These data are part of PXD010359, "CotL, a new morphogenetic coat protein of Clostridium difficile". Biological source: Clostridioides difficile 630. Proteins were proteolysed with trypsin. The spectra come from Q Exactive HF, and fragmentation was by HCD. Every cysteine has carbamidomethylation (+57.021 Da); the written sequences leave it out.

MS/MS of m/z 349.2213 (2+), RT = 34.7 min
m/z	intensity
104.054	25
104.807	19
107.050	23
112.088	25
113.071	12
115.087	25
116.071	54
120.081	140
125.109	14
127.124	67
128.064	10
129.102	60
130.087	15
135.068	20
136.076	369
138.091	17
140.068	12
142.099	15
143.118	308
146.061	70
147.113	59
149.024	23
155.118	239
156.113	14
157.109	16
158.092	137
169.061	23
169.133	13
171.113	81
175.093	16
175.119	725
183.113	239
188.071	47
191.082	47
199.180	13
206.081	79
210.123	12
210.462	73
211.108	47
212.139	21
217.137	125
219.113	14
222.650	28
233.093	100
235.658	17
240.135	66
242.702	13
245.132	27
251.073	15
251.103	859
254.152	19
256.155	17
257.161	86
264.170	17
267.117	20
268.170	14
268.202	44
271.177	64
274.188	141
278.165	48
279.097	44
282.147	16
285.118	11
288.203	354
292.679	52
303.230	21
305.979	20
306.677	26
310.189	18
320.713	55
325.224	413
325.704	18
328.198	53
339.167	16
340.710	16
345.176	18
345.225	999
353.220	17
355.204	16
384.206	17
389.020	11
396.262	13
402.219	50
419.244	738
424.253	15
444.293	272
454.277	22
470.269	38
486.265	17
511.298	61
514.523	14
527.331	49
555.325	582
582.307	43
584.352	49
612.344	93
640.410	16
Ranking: {"GLT(-h2o)VAVR": "very likely"}
Molecular formula: C31H56N10O8
Mass error: -0.3 ppm
Bond coverage: 6 of 6
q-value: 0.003
Source protein: Exosporium cysteine rich protein (CdeC, Q18AS2)
Location: 246-252
Labelled peaks: R-NH3 immonium (112.088), a2 (143.118), y1-H2O (157.109), y1-NH3 (158.092), b2 (171.113), y1 (175.119), y4^2 (222.650), b3 (254.152), y2-NH3 (257.161), y5^2 (264.170), y2 (274.188), y6^2 (320.713), a4 (325.224), y3-NH3 (328.198), prec-NH3^2 (340.710), y3 (345.225), b4 (353.220), a5 (396.262), b5 (424.253), y4 (444.293), y5 (527.331), y6 (640.410)